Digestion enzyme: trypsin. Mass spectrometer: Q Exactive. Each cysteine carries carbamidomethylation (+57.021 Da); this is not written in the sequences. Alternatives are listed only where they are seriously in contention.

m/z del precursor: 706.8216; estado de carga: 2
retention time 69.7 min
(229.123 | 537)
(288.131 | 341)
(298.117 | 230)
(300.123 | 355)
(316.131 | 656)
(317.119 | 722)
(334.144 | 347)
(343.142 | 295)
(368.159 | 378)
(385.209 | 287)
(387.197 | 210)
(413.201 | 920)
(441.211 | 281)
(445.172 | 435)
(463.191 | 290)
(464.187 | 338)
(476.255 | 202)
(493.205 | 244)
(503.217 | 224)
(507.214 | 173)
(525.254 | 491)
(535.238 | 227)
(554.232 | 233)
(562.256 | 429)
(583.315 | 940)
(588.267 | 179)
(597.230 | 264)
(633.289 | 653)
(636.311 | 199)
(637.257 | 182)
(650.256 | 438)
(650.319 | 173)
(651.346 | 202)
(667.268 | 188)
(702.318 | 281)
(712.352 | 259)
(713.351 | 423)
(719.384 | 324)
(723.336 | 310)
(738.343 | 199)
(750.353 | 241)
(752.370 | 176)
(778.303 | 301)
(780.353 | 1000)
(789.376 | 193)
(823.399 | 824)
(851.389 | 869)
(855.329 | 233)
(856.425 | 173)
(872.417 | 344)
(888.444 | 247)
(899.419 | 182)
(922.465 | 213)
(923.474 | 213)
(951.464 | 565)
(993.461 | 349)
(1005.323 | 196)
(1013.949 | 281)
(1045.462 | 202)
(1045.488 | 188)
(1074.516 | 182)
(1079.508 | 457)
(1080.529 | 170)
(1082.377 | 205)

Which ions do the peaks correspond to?
334.144 → y2
463.191 → y3
562.256 → y4
633.289 → y5
1045.488 → y9
368.159 → b3
667.268 → b6
780.353 → b7
851.389 → b8
1079.508 → b10
316.131 → y2-18
445.172 → y3-18
823.399 → a8
413.201 → int(PSDI)

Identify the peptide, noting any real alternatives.
GFYPSDIAVEWE
P(correct): 99%
Not ruled out: -

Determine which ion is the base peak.
m/z 780.353 is due to b7, that is, the first 7 residues (GFYPSDI), charge 1+.